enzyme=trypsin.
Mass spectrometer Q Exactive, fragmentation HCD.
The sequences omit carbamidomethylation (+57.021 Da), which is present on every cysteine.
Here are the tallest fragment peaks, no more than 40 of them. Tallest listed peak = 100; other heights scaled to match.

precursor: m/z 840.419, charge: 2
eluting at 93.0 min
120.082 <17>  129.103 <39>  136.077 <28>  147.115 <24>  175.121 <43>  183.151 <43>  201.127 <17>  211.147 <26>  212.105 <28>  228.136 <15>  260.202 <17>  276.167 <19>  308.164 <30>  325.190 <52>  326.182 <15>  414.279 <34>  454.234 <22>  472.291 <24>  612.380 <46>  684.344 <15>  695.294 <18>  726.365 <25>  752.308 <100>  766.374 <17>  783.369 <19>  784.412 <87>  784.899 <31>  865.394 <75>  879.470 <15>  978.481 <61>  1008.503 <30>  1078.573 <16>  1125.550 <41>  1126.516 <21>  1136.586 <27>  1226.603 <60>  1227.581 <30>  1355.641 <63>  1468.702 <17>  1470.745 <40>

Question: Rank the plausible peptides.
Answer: NPIETFLLGSCASDR
Chance of being right: 0.99
Competing matches: n/a

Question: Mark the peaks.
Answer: [(120.082, "imm(F)"), (175.121, "y1"), (183.151, "internal-PI-CO"), (211.147, "internal-PI"), (212.105, "b2"), (308.164, "b3-NH3"), (325.190, "b3"), (454.234, "b4"), (684.344, "b6-H2O"), (752.308, "y7"), (865.394, "y8"), (978.481, "y9"), (1125.550, "y10"), (1226.603, "y11"), (1355.641, "y12")]

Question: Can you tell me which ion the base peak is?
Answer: Assignment for m/z 752.308: y7, i.e. the last 7 residues (GSCASDR), charge 1+.

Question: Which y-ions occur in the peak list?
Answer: y1, y7, y8, y9, y10, y11 and y12.

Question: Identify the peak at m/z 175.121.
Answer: m/z 175.121 is labelled y1, which refers to the last residue (R), charge 1+.